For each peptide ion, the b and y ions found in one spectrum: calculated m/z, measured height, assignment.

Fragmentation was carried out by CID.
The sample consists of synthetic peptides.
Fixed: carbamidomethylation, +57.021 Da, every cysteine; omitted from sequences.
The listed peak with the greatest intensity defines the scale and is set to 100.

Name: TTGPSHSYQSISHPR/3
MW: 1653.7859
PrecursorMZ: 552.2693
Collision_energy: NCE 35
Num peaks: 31
175.119 3 y1
203.103 4 b2
248.635 2 y4++
272.172 5 y2
305.177 1 y5++
348.693 2 y6++
409.231 6 y3
412.722 1 y7++
416.185 1 b8++
444.209 2 b5
480.215 3 b9++
494.254 4 y8++
496.263 24 y4
523.731 5 b10++
537.770 8 y9++
580.273 2 b11++
581.268 1 b6
606.299 4 y10++
609.347 5 y5
623.789 1 b12++
649.815 3 y11++
692.318 3 b13++
696.379 11 y6
698.342 16 y12++
726.853 100 y13++
740.844 1 b14++
777.376 6 y14++
824.437 2 y7
831.363 2 b8
959.422 1 b9
1046.454 1 b10

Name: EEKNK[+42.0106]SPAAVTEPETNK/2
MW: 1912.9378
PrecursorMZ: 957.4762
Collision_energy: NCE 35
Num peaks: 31
362.203 9 y3
387.187 1 b3
491.246 1 y4
501.230 5 b4
588.299 100 y5
622.312 2 y12++
671.336 13 b5
707.365 2 y13++
712.357 3 b13++
717.341 14 y6
758.368 14 b6
818.389 57 y7
828.434 43 y15++
855.421 1 b7
884.423 8 b16++
892.955 30 y16++
917.457 36 y8
926.458 9 b8
988.495 17 y9
997.495 11 b9
1059.532 5 y10
1096.563 18 b10
1156.584 90 y11
1197.611 8 b11
1243.616 51 y12
1326.654 39 b12
1413.722 12 y13
1527.765 12 y14
1552.749 5 b14
1653.797 1 b15
1655.860 2 y15

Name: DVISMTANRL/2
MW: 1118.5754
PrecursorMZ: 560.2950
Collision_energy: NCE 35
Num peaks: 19
215.103 18 b2
288.203 4 y2
328.187 20 b3
353.189 1 y6++
402.246 21 y3
415.219 16 b4
453.247 40 y8++
473.283 30 y4
494.748 100 b9++
502.781 2 y9++
546.259 8 b5
574.331 44 y5
647.307 15 b6
705.371 18 y6
718.344 6 b7
792.403 53 y7
832.387 3 b8
905.487 17 y8
988.488 12 b9

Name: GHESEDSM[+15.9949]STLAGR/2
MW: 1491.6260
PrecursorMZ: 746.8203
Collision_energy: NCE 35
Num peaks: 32
232.140 9 y2
303.178 16 y3
324.130 18 b3
371.636 1 b7++
376.192 3 y7++
411.162 17 b4
416.262 17 y4
445.153 2 b8++
477.221 16 y9++
488.669 1 b9++
517.309 13 y5
539.193 3 b10++
540.205 28 b5
541.743 4 y10++
585.259 9 y11++
604.341 25 y6
631.254 13 b12++
655.232 100 b6
659.764 7 b13++
718.310 19 y13++
751.377 6 y7
838.409 54 y8
889.299 30 b8
953.436 36 y9
976.331 9 b9
1077.379 5 b10
1082.478 26 y10
1169.510 53 y11
1190.463 12 b11
1261.500 25 b12
1298.553 47 y12
1318.522 6 b13